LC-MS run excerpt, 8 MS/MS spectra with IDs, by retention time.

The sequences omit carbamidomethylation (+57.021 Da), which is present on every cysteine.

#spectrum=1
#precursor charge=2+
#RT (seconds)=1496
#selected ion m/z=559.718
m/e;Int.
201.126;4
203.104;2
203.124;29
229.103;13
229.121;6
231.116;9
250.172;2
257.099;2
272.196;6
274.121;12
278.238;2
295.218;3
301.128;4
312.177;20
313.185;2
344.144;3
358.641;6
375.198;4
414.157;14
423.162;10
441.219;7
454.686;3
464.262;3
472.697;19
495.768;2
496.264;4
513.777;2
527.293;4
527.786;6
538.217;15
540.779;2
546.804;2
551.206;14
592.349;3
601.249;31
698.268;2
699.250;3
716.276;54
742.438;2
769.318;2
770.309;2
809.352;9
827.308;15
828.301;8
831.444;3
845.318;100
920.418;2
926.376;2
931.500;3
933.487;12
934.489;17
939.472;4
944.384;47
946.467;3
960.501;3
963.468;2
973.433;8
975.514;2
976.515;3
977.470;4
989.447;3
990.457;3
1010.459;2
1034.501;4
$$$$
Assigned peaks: 274.121 -> b2+ | 301.128 -> y4++ | 312.177 -> y2+ | 344.144 -> int VED | 358.641 -> y5++ | 414.157 -> y6-H2O++ | 423.162 -> y6++ | 441.219 -> y3+ | 472.697 -> y7++ | 551.206 -> parent-NH3++ | 601.249 -> y4+ | 698.268 -> y5-H2O+ | 699.250 -> y5-NH3+ | 716.276 -> y5+ | 827.308 -> y6-H2O+ | 845.318 -> y6+ | 926.376 -> y7-H2O+ | 944.384 -> y7+
ID: (+43.01)-MVEDCEHR
ID confidence: secure
Mods: carbamylation on the N-terminus | Elemental formula: C42H67N15O17S2 | Monoisotopic mass: 1117.4281 Da | Share of listed intensity explained: 61% | Taxon: Homo sapiens | Neutral mass: 1117.421 Da

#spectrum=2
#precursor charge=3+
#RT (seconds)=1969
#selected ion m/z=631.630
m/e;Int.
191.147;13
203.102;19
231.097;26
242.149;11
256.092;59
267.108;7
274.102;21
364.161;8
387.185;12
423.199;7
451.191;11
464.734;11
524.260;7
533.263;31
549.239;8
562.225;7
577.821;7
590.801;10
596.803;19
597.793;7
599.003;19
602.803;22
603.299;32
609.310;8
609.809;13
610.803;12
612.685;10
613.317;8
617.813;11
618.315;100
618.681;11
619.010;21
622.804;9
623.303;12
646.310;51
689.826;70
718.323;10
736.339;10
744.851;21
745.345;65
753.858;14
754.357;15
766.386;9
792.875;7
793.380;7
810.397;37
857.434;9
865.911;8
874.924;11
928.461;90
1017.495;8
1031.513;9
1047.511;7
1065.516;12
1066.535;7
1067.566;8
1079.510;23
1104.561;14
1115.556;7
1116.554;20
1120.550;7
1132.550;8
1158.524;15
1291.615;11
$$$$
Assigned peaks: 242.149 -> int LQ | 256.092 -> b2-H2O+ | 267.108 -> int EH | 274.102 -> b2+ | 364.161 -> int PEH | 387.185 -> b3+ | 451.191 -> int SPEH | 464.734 -> y7++ | 524.260 -> y8-H2O++ | 533.263 -> y8++ | 603.299 -> y4+ | 646.310 -> y10++ | 689.826 -> y11++ | 718.323 -> y5+ | 744.851 -> y12-H2O++ | 745.345 -> y12-NH3++ | 753.858 -> y12++ | 754.357 -> y12++ M+1 | 810.397 -> y13++ | 865.911 -> y14-H2O++ | 874.924 -> y14++ | 928.461 -> y7+ | 1047.511 -> y8-H2O+ | 1065.516 -> y8+ | 1291.615 -> y10+
ID: (+43.01)-TELQSPEHPLDQHYR
ID confidence: secure
Mods: carbamylation on the N-terminus | Elemental formula: C81H121N25O28 | Monoisotopic mass: 1891.8813 Da | Share of listed intensity explained: 53% | Taxon: Homo sapiens | Neutral mass: 1891.868 Da

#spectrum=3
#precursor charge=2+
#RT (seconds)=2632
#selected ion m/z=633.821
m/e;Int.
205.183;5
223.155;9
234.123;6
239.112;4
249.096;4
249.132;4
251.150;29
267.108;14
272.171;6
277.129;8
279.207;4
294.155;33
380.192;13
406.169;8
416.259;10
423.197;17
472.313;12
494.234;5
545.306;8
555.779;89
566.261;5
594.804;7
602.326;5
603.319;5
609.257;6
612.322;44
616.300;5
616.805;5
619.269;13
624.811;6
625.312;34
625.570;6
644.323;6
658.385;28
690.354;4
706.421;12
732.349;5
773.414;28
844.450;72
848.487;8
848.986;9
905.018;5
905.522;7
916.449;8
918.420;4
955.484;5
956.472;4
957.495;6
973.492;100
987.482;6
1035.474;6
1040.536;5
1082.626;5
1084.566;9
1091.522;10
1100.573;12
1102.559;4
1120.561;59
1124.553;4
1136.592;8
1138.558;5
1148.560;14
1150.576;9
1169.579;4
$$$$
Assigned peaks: 239.112 -> int HE-CO | 249.096 -> int HE-H2O | 267.108 -> int HE | 294.155 -> b2+ | 416.259 -> y3+ | 423.197 -> b3+ | 494.234 -> b4+ | 545.306 -> y4+ | 555.779 -> y9++ | 609.257 -> b5+ | 625.312 -> parent-NH3++ | 658.385 -> y5+ | 773.414 -> y6+ | 844.450 -> y7+ | 955.484 -> y8-H2O+ | 956.472 -> y8-NH3+ | 973.492 -> y8+
ID: (+43.01)-LHEADLELQR
ID confidence: secure
Mods: carbamylation on the N-terminus | Elemental formula: C53H87N17O19 | Monoisotopic mass: 1265.6364 Da | Share of listed intensity explained: 51% | Taxon: Homo sapiens | Neutral mass: 1265.627 Da

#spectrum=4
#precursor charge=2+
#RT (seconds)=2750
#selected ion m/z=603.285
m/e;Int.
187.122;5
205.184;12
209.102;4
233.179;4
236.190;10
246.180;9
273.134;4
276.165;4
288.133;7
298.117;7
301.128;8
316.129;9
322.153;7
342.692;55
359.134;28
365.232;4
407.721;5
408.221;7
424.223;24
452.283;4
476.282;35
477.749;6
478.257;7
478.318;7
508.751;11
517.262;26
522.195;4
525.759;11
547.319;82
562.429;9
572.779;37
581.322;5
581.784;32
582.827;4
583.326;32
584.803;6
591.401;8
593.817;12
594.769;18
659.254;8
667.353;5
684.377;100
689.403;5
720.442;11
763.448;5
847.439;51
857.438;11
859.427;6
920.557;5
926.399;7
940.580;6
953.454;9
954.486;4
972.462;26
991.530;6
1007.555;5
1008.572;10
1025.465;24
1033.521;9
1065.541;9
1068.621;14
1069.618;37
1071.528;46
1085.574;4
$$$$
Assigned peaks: 209.102 -> int HA | 273.134 -> int YH-CO | 276.165 -> y2+ | 301.128 -> int YH | 342.692 -> y6++ | 359.134 -> b2+ | 424.223 -> y7++ | 476.282 -> y4+ | 508.751 -> y8-NH3++ | 517.262 -> y8++ | 522.195 -> b3+ | 547.319 -> y5+ | 594.769 -> parent-NH3++ | 659.254 -> b4+ | 667.353 -> y6-NH3+ | 684.377 -> y6+ | 847.439 -> y7+ | 1033.521 -> y8+
ID: (+43.01)-EWYHASLTR
ID confidence: secure
Mods: carbamylation on the N-terminus | Elemental formula: C54H76N16O16 | Monoisotopic mass: 1204.5625 Da | Share of listed intensity explained: 48% | Taxon: Homo sapiens | Neutral mass: 1204.555 Da

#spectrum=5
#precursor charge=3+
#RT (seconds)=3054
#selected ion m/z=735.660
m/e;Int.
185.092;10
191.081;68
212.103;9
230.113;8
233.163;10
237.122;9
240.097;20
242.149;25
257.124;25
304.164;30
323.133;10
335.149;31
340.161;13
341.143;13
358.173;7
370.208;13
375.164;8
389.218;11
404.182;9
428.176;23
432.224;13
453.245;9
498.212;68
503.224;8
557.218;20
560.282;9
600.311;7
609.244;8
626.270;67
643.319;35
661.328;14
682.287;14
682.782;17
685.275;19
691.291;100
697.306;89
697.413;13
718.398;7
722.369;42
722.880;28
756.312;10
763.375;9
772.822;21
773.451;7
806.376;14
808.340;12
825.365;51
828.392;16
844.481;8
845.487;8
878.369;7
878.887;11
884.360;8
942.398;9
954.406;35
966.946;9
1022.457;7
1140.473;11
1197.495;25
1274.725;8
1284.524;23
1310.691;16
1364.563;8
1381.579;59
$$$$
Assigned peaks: 185.092 -> int PS | 191.081 -> b1+ | 212.103 -> int QT-H2O | 230.113 -> int QT | 242.149 -> int IQ | 257.124 -> int QQ | 304.164 -> b2+ | 335.149 -> y2+ | 340.161 -> int QQT-H2O | 358.173 -> int QQT | 370.208 -> int IQQ | 428.176 -> int PSGGE | 432.224 -> b3+ | 498.212 -> y3+ | 557.218 -> int PSGGEE | 560.282 -> b4+ | 609.244 -> y4-NH3+ | 626.270 -> y4+ | 643.319 -> b5-H2O+ | 661.328 -> b5+ | 682.287 -> y12-H2O++ | 682.782 -> y12-NH3++ | 691.291 -> y12++ | 697.306 -> y5+ | 772.822 -> y13++ | 806.376 -> b6-H2O+ | 808.340 -> y6-NH3+ | 825.365 -> y6+ | 878.369 -> y15-H2O++ | 942.398 -> y16-H2O++ | 954.406 -> y7+ | 1140.473 -> y9+ | 1197.495 -> y10+ | 1284.524 -> y11+ | 1381.579 -> y12+
ID: (+43.01)-FIQQTYPSGGEEQAQYCR
ID confidence: secure
Mods: carbamylation on the N-terminus | Elemental formula: C94H137N27O33S | Monoisotopic mass: 2203.9593 Da | Share of listed intensity explained: 74% | Taxon: Homo sapiens | Neutral mass: 2203.958 Da

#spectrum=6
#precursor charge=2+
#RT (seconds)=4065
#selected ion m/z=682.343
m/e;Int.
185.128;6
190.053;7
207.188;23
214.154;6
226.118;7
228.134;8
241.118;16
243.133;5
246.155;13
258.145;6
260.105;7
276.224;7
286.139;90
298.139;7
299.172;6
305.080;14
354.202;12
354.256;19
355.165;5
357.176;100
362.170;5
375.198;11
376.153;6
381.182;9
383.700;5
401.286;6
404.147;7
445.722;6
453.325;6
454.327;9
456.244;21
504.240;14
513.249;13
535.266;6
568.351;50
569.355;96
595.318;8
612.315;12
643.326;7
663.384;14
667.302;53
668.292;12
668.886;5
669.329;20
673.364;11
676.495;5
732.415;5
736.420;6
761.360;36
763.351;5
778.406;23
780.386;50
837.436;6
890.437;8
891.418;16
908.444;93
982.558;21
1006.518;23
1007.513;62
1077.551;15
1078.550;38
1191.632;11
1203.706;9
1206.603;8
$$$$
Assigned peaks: 185.128 -> int LA | 228.134 -> int VQ | 246.155 -> y2+ | 258.145 -> a2+ | 286.139 -> b2+ | 299.172 -> int AVQ | 357.176 -> b3+ | 375.198 -> y3+ | 445.722 -> y7-H2O++ | 456.244 -> b4+ | 504.240 -> y4+ | 667.302 -> y5+ | 780.386 -> y6+ | 890.437 -> y7-H2O+ | 891.418 -> y7-NH3+ | 908.444 -> y7+ | 1007.513 -> y8+ | 1078.550 -> y9+ | 1191.632 -> y10+
ID: (+43.01)-ELAVQIYEEAR
ID confidence: secure
Mods: carbamylation on the N-terminus | Elemental formula: C59H94N16O21 | Monoisotopic mass: 1362.6779 Da | Share of listed intensity explained: 50% | Neutral mass: 1362.671 Da

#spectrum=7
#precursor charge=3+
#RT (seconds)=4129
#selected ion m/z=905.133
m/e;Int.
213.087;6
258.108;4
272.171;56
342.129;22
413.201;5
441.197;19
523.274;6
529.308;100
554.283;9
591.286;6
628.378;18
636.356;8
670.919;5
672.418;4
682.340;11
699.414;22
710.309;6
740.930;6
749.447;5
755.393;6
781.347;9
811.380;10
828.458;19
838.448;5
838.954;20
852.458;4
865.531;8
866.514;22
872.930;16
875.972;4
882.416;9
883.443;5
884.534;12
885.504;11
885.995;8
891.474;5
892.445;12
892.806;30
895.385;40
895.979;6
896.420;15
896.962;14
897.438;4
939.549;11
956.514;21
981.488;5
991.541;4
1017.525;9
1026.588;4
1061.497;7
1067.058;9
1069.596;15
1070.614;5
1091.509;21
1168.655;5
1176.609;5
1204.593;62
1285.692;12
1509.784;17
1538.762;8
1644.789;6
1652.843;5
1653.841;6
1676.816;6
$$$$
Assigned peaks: 213.087 -> int PD | 258.108 -> int QE | 342.129 -> int PDE | 441.197 -> int PDEV | 529.308 -> y5+ | 554.283 -> int PDEVL | 628.378 -> y6+ | 682.340 -> int PDEVLQ | 699.414 -> y7+ | 710.309 -> b6+ | 755.393 -> y14++ | 781.347 -> b7+ | 828.458 -> y8+ | 852.458 -> y16-H2O++ | 895.385 -> b8+ | 956.514 -> y9+ | 1069.596 -> y10+ | 1091.509 -> b10+ | 1168.655 -> y11+ | 1204.593 -> b11+ | 1509.784 -> y14+ | 1644.789 -> b15+
ID: (+43.01)-ETDAHLANPVLPDEVLQEAVPGSIR
ID confidence: secure
Mods: carbamylation on the N-terminus | Elemental formula: C117H189N33O41 | Monoisotopic mass: 2712.3719 Da | Share of listed intensity explained: 52% | Taxon: Homo sapiens | Neutral mass: 2712.377 Da

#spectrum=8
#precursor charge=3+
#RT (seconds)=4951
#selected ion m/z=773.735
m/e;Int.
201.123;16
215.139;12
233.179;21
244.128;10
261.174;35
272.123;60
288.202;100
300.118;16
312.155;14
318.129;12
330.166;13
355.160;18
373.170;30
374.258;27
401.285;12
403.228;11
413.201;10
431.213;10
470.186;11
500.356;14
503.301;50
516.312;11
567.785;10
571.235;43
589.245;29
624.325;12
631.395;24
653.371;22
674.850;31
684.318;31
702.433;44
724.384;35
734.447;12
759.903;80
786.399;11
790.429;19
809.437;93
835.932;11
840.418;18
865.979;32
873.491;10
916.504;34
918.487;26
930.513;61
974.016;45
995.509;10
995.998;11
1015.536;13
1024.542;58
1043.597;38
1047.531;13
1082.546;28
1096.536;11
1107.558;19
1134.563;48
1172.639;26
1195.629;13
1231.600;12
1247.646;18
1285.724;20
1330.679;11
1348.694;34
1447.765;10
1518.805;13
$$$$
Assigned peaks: 201.123 -> int VT | 215.139 -> int IT | 244.128 -> a2+ | 272.123 -> b2+ | 288.202 -> y2+ | 300.118 -> int TDT-H2O | 312.155 -> int ITD-H2O | 318.129 -> int TDT | 330.166 -> int ITD | 355.160 -> b3-H2O+ | 373.170 -> b3+ | 403.228 -> y3+ | 431.213 -> int ITDT | 470.186 -> b4-H2O+ | 516.312 -> y4+ | 567.785 -> y10++ | 571.235 -> b5-H2O+ | 589.245 -> b5+ | 624.325 -> y11++ | 653.371 -> y5+ | 674.850 -> y12++ | 684.318 -> b6-H2O+ | 724.384 -> y13++ | 759.903 -> y14++ | 790.429 -> y6+ | 809.437 -> y15++ | 865.979 -> y16++ | 916.504 -> y17++ | 918.487 -> y8+ | 974.016 -> y18++ | 1015.536 -> y19-H2O++ | 1024.542 -> y19++ | 1047.531 -> y9+ | 1134.563 -> y10+ | 1247.646 -> y11+ | 1330.679 -> y12-H2O+ | 1348.694 -> y12+ | 1447.765 -> y13+ | 1518.805 -> y14+
ID: (+43.01)-DITDTLVAVTISEGAHHLDLR
ID confidence: secure
Mods: carbamylation on the N-terminus | Elemental formula: C99H163N29O35 | Monoisotopic mass: 2318.1866 Da | Share of listed intensity explained: 67% | Taxon: Homo sapiens | Neutral mass: 2318.183 Da

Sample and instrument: The biological material was derived from Homo sapiens. Experimental condition: strain: BT-474; material: cultured breast cancer cells; extract: full proteome, hydrophilic strong anion exchange fractionation; fraction: 16. Digestion of the proteins employed trypsin. The method of fragmentation was HCD.